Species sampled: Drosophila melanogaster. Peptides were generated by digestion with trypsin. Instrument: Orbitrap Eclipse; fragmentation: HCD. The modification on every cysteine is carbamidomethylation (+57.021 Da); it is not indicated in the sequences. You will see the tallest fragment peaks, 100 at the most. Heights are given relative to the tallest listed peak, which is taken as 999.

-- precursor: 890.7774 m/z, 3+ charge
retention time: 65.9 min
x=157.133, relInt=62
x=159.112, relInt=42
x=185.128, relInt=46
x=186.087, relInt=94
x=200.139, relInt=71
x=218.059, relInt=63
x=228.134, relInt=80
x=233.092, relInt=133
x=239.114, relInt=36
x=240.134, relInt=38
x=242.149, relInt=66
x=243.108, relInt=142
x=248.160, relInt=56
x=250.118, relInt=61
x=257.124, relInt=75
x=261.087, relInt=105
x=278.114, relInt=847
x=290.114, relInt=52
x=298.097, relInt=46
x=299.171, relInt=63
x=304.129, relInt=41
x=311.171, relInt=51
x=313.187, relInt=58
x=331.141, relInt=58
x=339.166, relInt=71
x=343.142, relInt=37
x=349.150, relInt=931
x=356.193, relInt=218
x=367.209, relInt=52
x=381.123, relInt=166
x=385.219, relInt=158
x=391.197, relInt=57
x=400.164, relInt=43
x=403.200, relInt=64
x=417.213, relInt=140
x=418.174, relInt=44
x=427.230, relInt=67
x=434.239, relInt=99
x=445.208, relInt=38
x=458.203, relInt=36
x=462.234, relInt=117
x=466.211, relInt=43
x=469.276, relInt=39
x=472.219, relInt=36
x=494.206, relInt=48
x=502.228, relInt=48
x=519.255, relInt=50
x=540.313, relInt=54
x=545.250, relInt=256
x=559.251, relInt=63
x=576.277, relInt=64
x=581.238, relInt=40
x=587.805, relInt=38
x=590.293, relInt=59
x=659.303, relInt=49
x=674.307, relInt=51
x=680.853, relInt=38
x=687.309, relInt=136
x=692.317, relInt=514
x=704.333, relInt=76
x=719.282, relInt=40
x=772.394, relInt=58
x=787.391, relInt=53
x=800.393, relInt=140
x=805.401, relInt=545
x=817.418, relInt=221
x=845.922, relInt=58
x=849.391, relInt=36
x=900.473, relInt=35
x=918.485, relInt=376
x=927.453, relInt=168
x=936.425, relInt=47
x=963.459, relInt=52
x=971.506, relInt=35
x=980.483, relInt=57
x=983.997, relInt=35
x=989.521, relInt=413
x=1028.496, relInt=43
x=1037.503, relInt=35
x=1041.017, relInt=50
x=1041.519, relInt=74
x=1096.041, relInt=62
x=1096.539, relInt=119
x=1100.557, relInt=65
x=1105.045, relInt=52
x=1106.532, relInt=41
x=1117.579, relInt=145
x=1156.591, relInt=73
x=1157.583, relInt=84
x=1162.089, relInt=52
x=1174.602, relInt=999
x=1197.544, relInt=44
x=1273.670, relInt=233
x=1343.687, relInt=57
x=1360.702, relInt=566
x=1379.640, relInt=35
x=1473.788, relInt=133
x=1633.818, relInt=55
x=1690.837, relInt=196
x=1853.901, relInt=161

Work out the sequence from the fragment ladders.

The precursor ion (m/z 890.7774, charge 3+) has a neutral mass of 2669.310 Da.

Reading the y ions from the C-terminus, with water plus a proton (19.018) as the start:
y2 248.160: +229.142 = a gap that may be K + T (this step gives no order)
y3 385.219: +137.059 = H
y4 545.250: +160.031 = C(+57.02)
y5 692.317: +147.067 = F
y6 805.401: +113.084 = L/I
y7 918.485: +113.084 = L/I
y8 989.521: +71.036 = A
y9 1117.579: +128.058 = Q
y10 1174.602: +57.023 = G
y11 1273.670: +99.068 = V
y12 1360.702: +87.032 = S
y13 1473.788: +113.086 = L/I
y14 1633.818: +160.030 = C(+57.02)
y15 1690.837: +57.019 = G
y16 1853.901: +163.064 = Y
Last y ion to whole peptide (MH+): 816.42 = a gap (residues unknown)

Stepping through the b ions from the N-terminus, beginning from a proton (1.007):
b2 278.114: +277.107 = a gap that may be N + Y (this step gives no order)
b3 349.150: +71.036 = A
b4 462.234: +113.084 = L/I
b5 590.293: +128.059 = Q
b6 704.333: +114.040 = N
b7 817.418: +113.085 = L/I
b8 980.483: +163.065 = Y
b9 1037.503: +57.020 = G
b10 1197.544: +160.041 = C(+57.02)

Sequence with mass gaps: [277.107]ALQNLYGCLSVGQALLFCH[229.142]. L stands for leucine or isoleucine, which have the same mass.

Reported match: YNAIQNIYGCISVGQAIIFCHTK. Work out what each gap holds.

- YN: calculated 277.106, observed 277.107
- TK: calculated 229.143, observed 229.142
Its calculated mass is 2669.309 Da, and the precursor gives 2669.310.

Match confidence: 0.99
Ion assignments: 248.160 y_2, 385.219 y_3, 545.250 y_4, 692.317 y_5, 805.401 y_6, 403.200 y_6(2+), 918.485 y_7, 989.521 y_8, 1117.579 y_9, 1174.602 y_10, 587.805 y_10(2+), 1273.670 y_11, 1360.702 y_12, 680.853 y_12(2+), 1473.788 y_13, 1633.818 y_14, 1690.837 y_15, 845.922 y_15(2+), 1853.901 y_16, 927.453 y_16(2+), 983.997 y_17(2+), 1041.017 y_18(2+), 1105.045 y_19(2+), 278.114 b_2, 349.150 b_3, 462.234 b_4, 590.293 b_5, 704.333 b_6, 817.418 b_7, 980.483 b_8, 1037.503 b_9, 1197.544 b_10, 367.209 y_3-18, 674.307 y_5-18, 787.391 y_6-18, 900.473 y_7-18, 971.506 y_8-18, 1100.557 y_9-17, 1156.591 y_10-18, 1157.583 y_10-17, 1343.687 y_12-17, 1096.041 y_19-18(2+), 1096.539 y_19-17(2+), 261.087 b_2-17, 331.141 b_3-18, 445.208 b_4-17, 687.309 b_6-17, 800.393 b_7-17, 963.459 b_8-17, 1379.640 b_12-18, 250.118 a_2, 434.239 a_4, 157.133 AI-28 internal, 185.128 AI internal, 186.087 NA internal, 200.139 NI-28 internal, 218.059 GC internal, 228.134 NI internal, 239.114 HT internal, 242.149 IQ internal, 243.108 QN internal, 257.124 GQA internal, 298.097 CH internal, 299.171 NAI internal, 313.187 AIQ internal, 356.193 IQN internal, 381.123 YGC internal, 391.197 NIY internal, 418.174 GCIS internal, 427.230 NAIQ internal, 469.276 IQNI internal, 494.206 IYGC internal, 519.255 QNIY internal, 1041.519 y_18(2+)+i